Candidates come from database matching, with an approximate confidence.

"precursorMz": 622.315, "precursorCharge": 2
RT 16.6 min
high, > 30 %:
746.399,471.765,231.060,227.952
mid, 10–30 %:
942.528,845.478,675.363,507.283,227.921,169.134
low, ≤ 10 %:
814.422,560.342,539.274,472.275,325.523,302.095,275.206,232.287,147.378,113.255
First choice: DDAPVADGVEKK
Estimated confidence: 99%
Could also be: n/a
Modifications: none
Molecular formula: C52H86N14O21
Theoretical neutral mass: 1242.6092 Da
Explained intensity: 53%
Taxon: Mus musculus
Neutral mass: 1242.615 Da
Peak identities:
y2: 275.21
y5: 560.34
y6: 675.36
y7: 746.40
y8: 845.48
y9: 942.53
y9(2+): 471.77
y10(2+): 507.28
b2: 231.06
b3: 302.10

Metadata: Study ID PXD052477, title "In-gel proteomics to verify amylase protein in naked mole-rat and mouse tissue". The study's record names Mus musculus and Heterocephalus glaber. Tissue homogenized in RIPA, SDS-PAGE, gel bands (22-65 kDa) excised, reduced, alkylated, trypsin digested, StageTip cleanup; nanoLC C18 on Orbitrap Exploris 480 with FAIMS (-40/-60 V), DDA top 12. Experimental condition: extract: in-gel tryptic digest. The digestion used trypsin. Instrument: Orbitrap Exploris 480, HCD.